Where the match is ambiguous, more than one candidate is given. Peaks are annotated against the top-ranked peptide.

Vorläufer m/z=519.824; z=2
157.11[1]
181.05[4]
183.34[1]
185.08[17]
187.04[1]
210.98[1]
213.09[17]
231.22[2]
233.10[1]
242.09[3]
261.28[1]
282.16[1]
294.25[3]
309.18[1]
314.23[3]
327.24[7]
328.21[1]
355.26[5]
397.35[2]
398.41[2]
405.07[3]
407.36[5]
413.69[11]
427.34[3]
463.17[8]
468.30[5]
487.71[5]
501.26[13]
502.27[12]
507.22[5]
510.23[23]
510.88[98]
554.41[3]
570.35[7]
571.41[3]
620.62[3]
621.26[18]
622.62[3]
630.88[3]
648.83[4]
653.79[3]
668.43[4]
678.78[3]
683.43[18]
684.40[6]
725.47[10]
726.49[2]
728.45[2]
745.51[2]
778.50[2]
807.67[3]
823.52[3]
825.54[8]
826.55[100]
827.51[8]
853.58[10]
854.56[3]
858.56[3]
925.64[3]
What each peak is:
181.05: y1 +R[Label:13C(6)]
294.25: y2 +L
407.36: y3 +I
554.41: y4 +F
668.43: y5 +N
725.47: y6 +G
826.55: y7 +T
413.69: y7++
925.64: y8 +V
213.09: b2 +IV
314.23: b3 +T
745.51: b7
858.56: b8 +L
468.30: b5-NH3
728.45: b7-NH3
185.08: a2
510.88: parent-H2O++
726.49: y6 13C
827.51: y7 13C
Best hit: IVTGNFILR[Label:13C(6)] (confident)
PTMs: a heavy SILAC label on R9 | Elemental formula: C42[13C]6H81N13O12 | Calculated mass: 1037.6329 Da | Organism: Homo sapiens | Order taken from the database: none

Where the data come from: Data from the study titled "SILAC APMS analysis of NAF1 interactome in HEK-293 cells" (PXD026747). Sample organism: Homo sapiens. Experimental condition: strain: Flp-In T-REx 293; material: cells; time: 3 h induction. The enzyme used for digestion was trypsin. The instrument in this experiment was LTQ Orbitrap Elite. Fragment masses are of low resolution, good to about 0.5 m/z.